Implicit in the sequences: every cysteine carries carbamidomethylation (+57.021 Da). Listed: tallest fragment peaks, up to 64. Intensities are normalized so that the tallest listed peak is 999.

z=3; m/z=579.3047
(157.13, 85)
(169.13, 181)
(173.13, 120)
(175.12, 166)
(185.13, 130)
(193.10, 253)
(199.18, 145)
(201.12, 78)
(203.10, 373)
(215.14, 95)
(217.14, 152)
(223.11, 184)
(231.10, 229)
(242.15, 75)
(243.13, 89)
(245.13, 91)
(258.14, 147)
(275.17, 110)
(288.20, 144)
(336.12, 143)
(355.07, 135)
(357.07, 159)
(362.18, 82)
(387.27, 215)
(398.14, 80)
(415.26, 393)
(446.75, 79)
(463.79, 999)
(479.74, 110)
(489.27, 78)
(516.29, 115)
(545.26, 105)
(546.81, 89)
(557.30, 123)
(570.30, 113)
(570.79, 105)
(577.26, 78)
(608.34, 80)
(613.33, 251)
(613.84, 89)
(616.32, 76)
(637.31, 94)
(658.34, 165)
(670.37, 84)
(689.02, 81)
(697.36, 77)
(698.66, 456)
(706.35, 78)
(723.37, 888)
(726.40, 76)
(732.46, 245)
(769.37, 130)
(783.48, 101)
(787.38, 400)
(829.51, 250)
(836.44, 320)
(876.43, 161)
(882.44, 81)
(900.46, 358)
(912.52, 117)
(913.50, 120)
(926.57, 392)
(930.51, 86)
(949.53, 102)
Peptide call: SKEEALELIN(deam)GYIQK
Assignment confidence: firm
Modified residues: deamidation on N10; Molecular formula: C77H126N18O27; Monoisotopic mass: 1734.9040 Da; Error: -6.7 ppm; Backbone bonds with an ion: 7 of 14; Neutral mass: 1734.892 Da; Residues whose order the peaks leave open: S1-A5, G11-I13, Q14-K15
Marked peaks: 275.17 [y2+], 608.34 [y5+], 723.37 [y6+], 362.18 [y6++], 836.44 [y7+], 949.53 [y8+], 545.26 [b5+], 658.34 [b6+], 787.38 [b7+], 900.46 [b8+], 258.14 [y2-NH3+], 706.35 [y6-NH3+], 769.37 [b7-H2O+], 882.44 [b8-H2O+], 336.12 [internal N(deam)GY]

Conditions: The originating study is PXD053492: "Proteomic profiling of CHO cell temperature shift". Sampled organism(s): Cricetulus griseus. The sample: strain: CHO-K1 (monoclonal antibody producing); material: cells; medium: SFM-II; treatment: temperature shift to 31 °C. Protease used: trypsin. The instrument in this experiment was Orbitrap Eclipse; ions were fragmented by HCD.